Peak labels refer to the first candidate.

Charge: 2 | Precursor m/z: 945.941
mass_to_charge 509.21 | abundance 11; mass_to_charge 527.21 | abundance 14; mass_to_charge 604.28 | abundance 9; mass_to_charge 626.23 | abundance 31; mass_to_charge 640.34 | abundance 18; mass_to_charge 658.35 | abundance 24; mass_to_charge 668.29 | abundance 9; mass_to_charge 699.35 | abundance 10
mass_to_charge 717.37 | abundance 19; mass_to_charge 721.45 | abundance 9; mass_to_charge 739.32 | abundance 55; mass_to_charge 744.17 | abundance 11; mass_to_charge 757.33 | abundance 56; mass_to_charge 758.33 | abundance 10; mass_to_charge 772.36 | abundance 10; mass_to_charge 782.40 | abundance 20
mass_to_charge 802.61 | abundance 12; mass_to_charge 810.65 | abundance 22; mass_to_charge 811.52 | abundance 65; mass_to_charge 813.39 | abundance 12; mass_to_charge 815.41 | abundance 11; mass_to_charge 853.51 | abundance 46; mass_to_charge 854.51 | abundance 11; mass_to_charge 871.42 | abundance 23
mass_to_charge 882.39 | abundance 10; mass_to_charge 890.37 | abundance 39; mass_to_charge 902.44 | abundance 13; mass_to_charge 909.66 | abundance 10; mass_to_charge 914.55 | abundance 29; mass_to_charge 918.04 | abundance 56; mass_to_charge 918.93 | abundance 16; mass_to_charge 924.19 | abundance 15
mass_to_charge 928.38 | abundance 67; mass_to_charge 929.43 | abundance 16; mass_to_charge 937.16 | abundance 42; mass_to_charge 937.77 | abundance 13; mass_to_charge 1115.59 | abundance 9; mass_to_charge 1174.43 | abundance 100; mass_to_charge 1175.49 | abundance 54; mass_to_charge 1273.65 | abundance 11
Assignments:
y9: 1174.43
y10: 1273.65
b7: 717.37
b10: 1115.59
b7-H2O: 699.35
prec-H2O++: 937.16
prec-NH3++: 937.77
y9 isotope: 1175.49
Assignment: VALSSC[Carbamidomethyl]VPDWNELMNR [0.90]
Molecular formula: C80H127N23O26S2
Calculated monoisotopic mass: 1889.8764 Da
Intensity explained: 25%
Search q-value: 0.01
Measured neutral mass: 1889.867 Da
Residues whose order the peaks leave open: V1-C6, P8-W10, N11-R16

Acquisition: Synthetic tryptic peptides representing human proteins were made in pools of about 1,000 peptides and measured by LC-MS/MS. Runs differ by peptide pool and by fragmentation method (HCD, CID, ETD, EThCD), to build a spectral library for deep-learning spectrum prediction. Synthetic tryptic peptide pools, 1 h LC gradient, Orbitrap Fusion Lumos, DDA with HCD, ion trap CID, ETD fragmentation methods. Sample conditions: run type: standard; material: synthetic tryptic peptide pool. How were the ions fragmented? By CID. The fragment scans are low resolution (about ±0.5 m/z). No biological sample was used; the peptides were synthesised.